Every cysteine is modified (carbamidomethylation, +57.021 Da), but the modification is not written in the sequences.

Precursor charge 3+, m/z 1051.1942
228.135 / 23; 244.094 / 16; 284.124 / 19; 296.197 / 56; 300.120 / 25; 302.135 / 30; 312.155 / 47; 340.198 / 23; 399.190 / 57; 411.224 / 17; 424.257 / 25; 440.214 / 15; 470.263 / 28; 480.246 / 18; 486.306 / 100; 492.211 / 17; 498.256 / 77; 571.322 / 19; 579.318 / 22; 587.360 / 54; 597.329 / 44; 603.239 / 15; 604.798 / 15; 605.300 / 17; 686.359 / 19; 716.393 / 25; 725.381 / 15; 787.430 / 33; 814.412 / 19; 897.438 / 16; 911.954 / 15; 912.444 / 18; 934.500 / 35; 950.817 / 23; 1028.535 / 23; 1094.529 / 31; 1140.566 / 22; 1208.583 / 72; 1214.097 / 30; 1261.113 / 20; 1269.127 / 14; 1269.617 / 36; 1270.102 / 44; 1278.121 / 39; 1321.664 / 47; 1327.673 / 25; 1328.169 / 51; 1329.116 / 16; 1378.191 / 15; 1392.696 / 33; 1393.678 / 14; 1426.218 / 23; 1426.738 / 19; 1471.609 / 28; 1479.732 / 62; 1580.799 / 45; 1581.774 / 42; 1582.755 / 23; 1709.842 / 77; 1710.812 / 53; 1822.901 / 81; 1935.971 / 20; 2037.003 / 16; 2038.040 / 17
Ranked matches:
* VSDPVVQFNETIIETSALNCFAETPNKK (high, 99%)
Modifications: only the fixed ones
Monoisotopic mass: 3150.5543 Da
Error: +2.0 ppm
Intensity explained: 78%
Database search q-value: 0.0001
Neutral mass: 3150.561 Da
Stretches of unproven order: V1-D3, N9-E10, P25-K28
What each peak is: 228.14 (internal VQ) | 244.09 (internal NE) | 284.12 (b3-H2O) | 296.20 (internal PVV) | 300.12 (internal SDP) | 302.14 (b3) | 312.16 (internal DPV) | 340.20 (internal PNK) | 399.19 (b4) | 411.22 (internal DPVV) | 424.26 (internal PVVQ) | 470.26 (a5) | 480.25 (b5-H2O) | 486.31 (y4) | 492.21 (internal FNET) | 498.26 (b5) | 571.32 (internal PVVQF) | 579.32 (b6-H2O) | 587.36 (y5) | 597.33 (b6) | 604.80 (y10²⁺) | 605.30 (y10²⁺ 13C) | 716.39 (y6) | 725.38 (b7) | 787.43 (y7) | 911.95 (y16²⁺) | 934.50 (y8) | 950.82 (y25³⁺) | 1094.53 (y9) | 1140.57 (y20²⁺) | 1208.58 (y10) | 1214.10 (y21²⁺) | 1269.13 (y22-H2O²⁺) | 1269.62 (y22-NH3²⁺) | 1278.12 (y22²⁺) | 1321.66 (y11) | 1327.67 (y23²⁺) | 1328.17 (y23²⁺ 13C) | 1392.70 (y12) | 1479.73 (y13) | 1580.80 (y14) | 1709.84 (y15) | 1822.90 (y16) | 1935.97 (y17) | 2037.00 (y18)

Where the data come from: Biotin labelling (50 µM); streptavidin bead enrichment; SP3 tryptic digestion; nanoLC on HSS-T3 C18 with a 40-min gradient; Orbitrap Exploris 480 positive-mode DDA Top10; label-free quantification in MaxQuant; three technical replicates. The sample: organism: Plasmodium falciparum; strain: NF54; extract: streptavidin pull-down of biotinylated proteins; method: nanoLC-MS/MS Orbitrap Exploris 480 DDA positive mode. The sample was digested using trypsin. Fragmentation by HCD.